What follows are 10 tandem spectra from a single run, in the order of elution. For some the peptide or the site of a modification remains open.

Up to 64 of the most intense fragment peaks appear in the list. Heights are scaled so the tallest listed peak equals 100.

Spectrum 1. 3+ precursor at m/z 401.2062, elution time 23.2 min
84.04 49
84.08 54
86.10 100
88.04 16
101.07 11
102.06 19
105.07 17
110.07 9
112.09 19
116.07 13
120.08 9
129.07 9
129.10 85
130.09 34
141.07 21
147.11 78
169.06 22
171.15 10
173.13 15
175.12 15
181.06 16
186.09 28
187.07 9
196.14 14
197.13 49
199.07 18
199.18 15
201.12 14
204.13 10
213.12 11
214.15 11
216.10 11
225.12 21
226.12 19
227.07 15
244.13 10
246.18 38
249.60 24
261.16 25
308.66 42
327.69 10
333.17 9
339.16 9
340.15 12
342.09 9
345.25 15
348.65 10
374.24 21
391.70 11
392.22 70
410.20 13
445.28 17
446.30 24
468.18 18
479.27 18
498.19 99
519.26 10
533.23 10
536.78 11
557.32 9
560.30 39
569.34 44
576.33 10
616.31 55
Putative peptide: EDDRPE[Methyl]TVVK (prob. 80%) or something unlisted (prob. 20%)
Fragment matches: 84.04 is immonium E-H2O | 84.08 is immonium K-NH3 | 88.04 is immonium D | 102.06 is a1 | 112.09 is immonium R-NH3 | 129.10 is y1-H2O | 130.09 is y1-NH3 | 147.11 is y1 | 173.13 is y3++ | 227.07 is b2-H2O | 246.18 is y2 | 249.60 is b4-H2O++ | 342.09 is b3-H2O | 345.25 is y3 | 446.30 is y4 | 479.27 is y8++ | 498.19 is b4-H2O | 536.78 is y9++

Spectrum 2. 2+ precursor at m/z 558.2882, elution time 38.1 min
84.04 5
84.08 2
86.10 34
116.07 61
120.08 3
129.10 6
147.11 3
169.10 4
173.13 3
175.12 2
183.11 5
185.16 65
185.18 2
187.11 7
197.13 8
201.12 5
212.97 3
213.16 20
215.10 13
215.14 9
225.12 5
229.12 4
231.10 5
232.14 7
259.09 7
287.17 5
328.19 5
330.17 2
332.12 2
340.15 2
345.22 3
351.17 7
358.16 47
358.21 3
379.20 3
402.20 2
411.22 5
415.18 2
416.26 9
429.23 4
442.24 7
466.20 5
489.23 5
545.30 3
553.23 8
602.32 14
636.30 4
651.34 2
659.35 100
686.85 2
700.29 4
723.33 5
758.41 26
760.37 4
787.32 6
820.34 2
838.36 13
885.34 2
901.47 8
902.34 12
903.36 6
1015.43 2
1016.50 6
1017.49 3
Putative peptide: VDE[Methyl]VGGEALGR (prob. 90%)
Chemical formula: C46H78N14O18; Share of listed intensity explained: 48%; Residues the ladder does not order: none
Fragment matches: 84.04 is immonium E-H2O | 86.10 is immonium L/I | 175.12 is y1 | 187.11 is a2 | 215.10 is b2 | 231.10 is internal DE[Methyl]-CO | 232.14 is y2 | 259.09 is internal DE[Methyl] | 330.17 is a3 | 340.15 is b3-H2O | 345.22 is y3 | 358.16 is b3 | 415.18 is internal DE[Methyl]VG | 416.26 is y4 | 442.24 is y9-H2O++ | 545.30 is y5 | 602.32 is y6 | 659.35 is y7 | 758.41 is y8 | 901.47 is y9 | 1016.50 is y10

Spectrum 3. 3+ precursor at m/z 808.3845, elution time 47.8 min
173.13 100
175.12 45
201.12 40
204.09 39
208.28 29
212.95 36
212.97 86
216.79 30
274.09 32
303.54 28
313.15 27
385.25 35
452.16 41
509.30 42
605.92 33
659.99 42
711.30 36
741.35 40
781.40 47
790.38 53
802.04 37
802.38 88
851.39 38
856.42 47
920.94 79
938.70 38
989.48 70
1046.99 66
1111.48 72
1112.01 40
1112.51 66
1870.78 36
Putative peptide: SLEDHEAMRPLEEENQEPLR as its M+1 isotope (prob. 90%)
Chemical formula: C100H160N30O38S; Share of listed intensity explained: 42%; Source protein: Nestin (NES, A0AAA9SDR8); Taxon: Bos taurus; Residues the ladder does not order: S1-L2, A7-E17, P18-L19
Fragment matches: 173.13 is a2 | 175.12 is y1 | 201.12 is b2 | 385.25 is y3 | 711.30 is b6 | 802.04 is p-H2O+++ | 802.38 is p-NH3+++ | 856.42 is y14++ | 920.94 is y15++ | 989.48 is y16++ | 1046.99 is y17++

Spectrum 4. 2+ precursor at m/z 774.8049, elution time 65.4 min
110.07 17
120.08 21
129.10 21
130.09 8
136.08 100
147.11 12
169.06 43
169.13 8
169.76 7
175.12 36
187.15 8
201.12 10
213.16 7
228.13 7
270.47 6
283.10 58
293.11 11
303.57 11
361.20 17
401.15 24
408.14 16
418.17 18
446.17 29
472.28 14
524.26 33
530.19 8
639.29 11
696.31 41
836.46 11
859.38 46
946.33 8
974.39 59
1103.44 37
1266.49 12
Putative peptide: AN[Ammonia-loss]NYEDYGDYWR (prob. 70%) or something unlisted (prob. 30%)
Fragment matches: 136.08 is immonium Y | 169.06 is b2 | 175.12 is y1 | 283.10 is b3 | 293.11 is internal YE | 361.20 is y2 | 408.14 is internal YED | 418.17 is a4 | 446.17 is b4 | 524.26 is y3 | 639.29 is y4 | 696.31 is y5 | 859.38 is y6 | 974.39 is y7 | 1103.44 is y8 | 1266.49 is y9

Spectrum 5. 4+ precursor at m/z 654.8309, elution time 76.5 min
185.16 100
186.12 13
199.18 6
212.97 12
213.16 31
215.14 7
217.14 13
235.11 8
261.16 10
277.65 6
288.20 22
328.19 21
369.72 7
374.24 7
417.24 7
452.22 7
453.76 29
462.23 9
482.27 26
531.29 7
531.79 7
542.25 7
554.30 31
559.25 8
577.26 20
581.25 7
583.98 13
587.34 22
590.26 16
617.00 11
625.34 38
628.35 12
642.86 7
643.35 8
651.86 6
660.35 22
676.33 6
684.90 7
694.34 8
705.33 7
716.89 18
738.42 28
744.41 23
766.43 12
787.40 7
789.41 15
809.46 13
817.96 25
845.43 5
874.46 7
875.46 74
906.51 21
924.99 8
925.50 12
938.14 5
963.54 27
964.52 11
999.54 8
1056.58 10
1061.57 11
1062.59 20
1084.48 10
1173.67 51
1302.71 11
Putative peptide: KWDQFYSEVLGRPTTLLETM[Oxidation]GK as its M+1 isotope (prob. 80%) or KWDQ[Deamidated]FYSEVLGRPTTLLETM[Oxidation]GK (prob. 10%)
The extra dalton could be deamidation or an isotope peak.
Source protein: UDP-glucuronosyltransferase (LOC100138004, E1BBB3); Taxon: Bos taurus
Fragment matches (best match): 186.12 is y2-H2O | 452.22 is y4 | 554.30 is y15+++ | 581.25 is y5 | 628.35 is y12-CH4SO++ | 660.35 is y12++ | 676.33 is y6-H2O | 694.34 is y6 | 705.33 is b5 | 716.89 is y13++ | 766.43 is y14++ | 789.41 is y7-H2O | 845.43 is b14-H2O++ | 874.46 is y16++ | 1084.48 is b8

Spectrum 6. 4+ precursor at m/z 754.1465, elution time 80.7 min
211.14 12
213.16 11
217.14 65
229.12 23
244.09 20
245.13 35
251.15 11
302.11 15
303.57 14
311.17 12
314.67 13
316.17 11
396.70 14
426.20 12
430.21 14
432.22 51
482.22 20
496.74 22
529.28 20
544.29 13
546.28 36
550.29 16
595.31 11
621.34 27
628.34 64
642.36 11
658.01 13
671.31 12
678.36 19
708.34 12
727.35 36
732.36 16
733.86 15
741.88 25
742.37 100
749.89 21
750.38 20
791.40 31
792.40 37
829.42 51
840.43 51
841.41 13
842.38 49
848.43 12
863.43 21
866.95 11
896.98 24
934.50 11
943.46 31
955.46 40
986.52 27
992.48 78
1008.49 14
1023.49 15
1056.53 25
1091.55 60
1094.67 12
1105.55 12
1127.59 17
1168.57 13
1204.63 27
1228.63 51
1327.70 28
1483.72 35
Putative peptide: FFVLNNEAGLLEYFVNEQSRNQKPR as its M+1 isotope (prob. 45%) or something unlisted (prob. 55%)
Fragment matches: 621.34 is b5 | 642.36 is y5 | 678.36 is y11++ | 992.48 is b9 | 1105.55 is b10

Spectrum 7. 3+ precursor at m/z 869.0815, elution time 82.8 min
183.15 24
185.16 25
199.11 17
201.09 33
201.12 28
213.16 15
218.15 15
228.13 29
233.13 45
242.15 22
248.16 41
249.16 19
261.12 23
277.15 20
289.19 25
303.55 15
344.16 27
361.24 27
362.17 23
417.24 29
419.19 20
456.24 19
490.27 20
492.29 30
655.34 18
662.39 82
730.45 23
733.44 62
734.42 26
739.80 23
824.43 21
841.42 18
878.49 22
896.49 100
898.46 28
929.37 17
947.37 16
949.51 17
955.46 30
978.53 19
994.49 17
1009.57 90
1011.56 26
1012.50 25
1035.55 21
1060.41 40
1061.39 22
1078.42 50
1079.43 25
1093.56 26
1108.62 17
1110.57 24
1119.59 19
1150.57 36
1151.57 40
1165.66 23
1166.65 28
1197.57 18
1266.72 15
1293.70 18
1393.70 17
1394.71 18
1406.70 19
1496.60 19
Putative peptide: TVDGMQEEGMPYTGVLYAGIMLTK as its M+1 isotope (prob. 99%)
Chemical formula: C114H182N26O37S3; Share of listed intensity explained: 46%; Source protein: Trifunctional purine biosynthetic protein adenosine-3 (GART, Q59A32); Taxon: Bos taurus; Residues the ladder does not order: T1-V2, D3-G9, P11-Y12, G19-I20, T23-K24
Fragment matches: 201.12 is b2 | 242.15 is internal AGI | 248.16 is y2 | 344.16 is internal PYT-H2O | 361.24 is y3 | 362.17 is internal PYT | 419.19 is internal PYTG | 492.29 is y4 | 662.39 is y6 | 733.44 is y7 | 878.49 is y8-H2O | 896.49 is y8 | 929.37 is b9-H2O | 947.37 is b9 | 1009.57 is y9 | 1060.41 is b10-H2O | 1061.39 is b10-NH3 | 1078.42 is b10 | 1165.66 is y11 | 1166.65 is y11 iso1 | 1266.72 is y12 | 1496.60 is b14

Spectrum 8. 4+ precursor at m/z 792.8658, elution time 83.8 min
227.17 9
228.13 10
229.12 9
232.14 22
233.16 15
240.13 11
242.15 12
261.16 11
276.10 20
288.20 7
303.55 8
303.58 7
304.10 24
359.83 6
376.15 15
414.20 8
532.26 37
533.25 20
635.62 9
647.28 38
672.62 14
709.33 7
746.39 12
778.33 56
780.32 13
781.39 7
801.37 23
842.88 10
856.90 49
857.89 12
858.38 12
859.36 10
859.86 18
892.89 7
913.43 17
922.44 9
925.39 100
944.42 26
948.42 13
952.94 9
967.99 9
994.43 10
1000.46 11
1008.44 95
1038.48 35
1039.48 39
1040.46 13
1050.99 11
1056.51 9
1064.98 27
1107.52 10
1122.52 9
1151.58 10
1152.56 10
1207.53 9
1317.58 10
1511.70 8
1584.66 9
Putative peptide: C[Propionamide]EPYDTMHLRPMGDLGQIIFMDWNGR as its M+2 isotope (prob. 90%)
Chemical formula: C138H208N38O40S4; Share of listed intensity explained: 63%; Source protein: NADH dehydrogenase [ubiquinone] 1 alpha subcomplex subunit 9, mitochondrial (NDUFA9, P34943); Taxon: Bos taurus; Residues the ladder does not order: C1-E2, P3-R10, P11-D14, L15-G16, W23-N24, G25-R26
Fragment matches: 227.17 is internal II | 229.12 is internal DL | 232.14 is y2 | 233.16 is internal IF-CO | 242.15 is internal QI | 261.16 is internal IF | 276.10 is a2 | 304.10 is b2 | 376.15 is internal PYD | 414.20 is internal DLGQ | 532.26 is y4 | 647.28 is y5 | 672.62 is b17+++ | 778.33 is y6 | 859.36 is b14++ | 859.86 is b14++ iso1 | 925.39 is y7 | 944.42 is b16++ | 1008.44 is b17++ | 1038.48 is y8 | 1039.48 is y8 iso1 | 1064.98 is b18++ | 1151.58 is y9 | 1317.58 is b10 | 1584.66 is b13-H2O

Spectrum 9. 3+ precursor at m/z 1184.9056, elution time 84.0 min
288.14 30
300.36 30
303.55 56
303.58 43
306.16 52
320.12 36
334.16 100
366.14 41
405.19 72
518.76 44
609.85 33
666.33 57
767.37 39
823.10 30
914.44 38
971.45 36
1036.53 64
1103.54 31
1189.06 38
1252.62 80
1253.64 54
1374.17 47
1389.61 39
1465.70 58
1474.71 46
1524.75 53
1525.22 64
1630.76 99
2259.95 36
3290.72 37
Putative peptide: FWAVTAENEPTAGLLTGYPFQC[Propionamide]LGFTPEHQR as its M+1 isotope (prob. 70%) or FWAVTAEN[Deamidated]EPTAGLLTGYPFQC[Propionamide]LGFTPEHQR (prob. 20%)
The extra dalton could be deamidation or an isotope peak.
Source protein: Lysosomal acid glucosylceramidase (GBA1, Q2KHZ8); Taxon: Bos taurus
Fragment matches (best match): 288.14 is internal C[Propionamide]L | 306.16 is a2 | 334.16 is b2 | 405.19 is b3 | 666.33 is y5 | 767.37 is y6 | 914.44 is y7 | 971.45 is y8 | 1252.62 is y22++ | 1374.17 is y24++ | 1465.70 is y26-NH3++ | 1524.75 is y27++ | 1630.76 is y13

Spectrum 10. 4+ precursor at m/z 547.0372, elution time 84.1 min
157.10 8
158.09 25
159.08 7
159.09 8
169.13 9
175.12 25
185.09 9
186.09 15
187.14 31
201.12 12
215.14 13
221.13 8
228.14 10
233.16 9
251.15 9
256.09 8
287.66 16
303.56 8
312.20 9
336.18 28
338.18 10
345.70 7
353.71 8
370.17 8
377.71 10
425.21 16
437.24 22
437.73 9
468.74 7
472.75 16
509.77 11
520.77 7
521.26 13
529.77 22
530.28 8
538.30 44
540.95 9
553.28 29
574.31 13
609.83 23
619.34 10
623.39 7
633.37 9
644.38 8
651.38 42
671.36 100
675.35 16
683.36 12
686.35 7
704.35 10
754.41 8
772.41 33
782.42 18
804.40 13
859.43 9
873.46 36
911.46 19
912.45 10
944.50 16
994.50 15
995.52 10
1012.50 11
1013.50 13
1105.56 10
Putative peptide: SSLHLLMETLNATTPHYVR as its M+2 isotope (prob. 98%)
Chemical formula: C96H155N27O29S; Share of listed intensity explained: 67%; Source protein: Unconventional myosin-Vb (MYO5B, A0A3Q1MKF2); Taxon: Bos taurus; Residues the ladder does not order: S1-H4, Y17-V18
Fragment matches: 158.09 is y1-NH3 | 175.12 is y1 | 186.09 is internal NA | 187.14 is internal TL-CO | 201.12 is internal SL | 215.14 is internal TL | 228.14 is internal LN | 251.15 is internal LH | 287.66 is y4++ | 336.18 is y5++ | 338.18 is internal SLH | 377.71 is y6-H2O++ | 425.21 is b4 | 437.24 is y3 | 472.75 is y8++ | 520.77 is y9-H2O++ | 521.26 is y9-NH3++ | 529.77 is y9++ | 538.30 is b5 | 574.31 is y4 | 623.39 is a6 | 633.37 is b6-H2O | 651.38 is b6 | 671.36 is y5 | 772.41 is y6 | 782.42 is b7 | 873.46 is y7 | 911.46 is b8 | 944.50 is y8 | 994.50 is b9-H2O | 1012.50 is b9 | 1013.50 is b9 iso1

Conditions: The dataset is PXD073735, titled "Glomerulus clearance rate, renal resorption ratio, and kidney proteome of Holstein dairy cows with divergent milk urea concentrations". This sample is of Bos taurus origin. Experimental condition: strain: German Holstein; material: kidney cortex and medulla; medium: total mixed ration, 15% crude protein. Peptides were produced with trypsin as the protease. Spectrometer: Q Exactive HF.